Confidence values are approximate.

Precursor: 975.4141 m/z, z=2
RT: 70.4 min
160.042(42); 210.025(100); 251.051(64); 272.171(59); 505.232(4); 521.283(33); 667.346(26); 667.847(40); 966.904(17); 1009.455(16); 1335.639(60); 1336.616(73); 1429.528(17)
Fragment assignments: y4 (521.283), precursor-NH3²⁺ (966.904), b12 (1429.528)
Candidates:
1) YREISSC[Carbamidomethyl]SNC[Carbamidomethyl]GDFQAR [0.60]

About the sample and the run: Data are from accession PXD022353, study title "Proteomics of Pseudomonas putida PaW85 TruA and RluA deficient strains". Sample species: Pseudomonas putida KT2440. Experimental condition: strain: PaW85 (KT2440 isogenic); material: whole cells; genotype: rluA deletion; medium: M9 glucose + casamino acids; time: mid-log phase. The protease here was trypsin. Recorded on LTQ Orbitrap XL.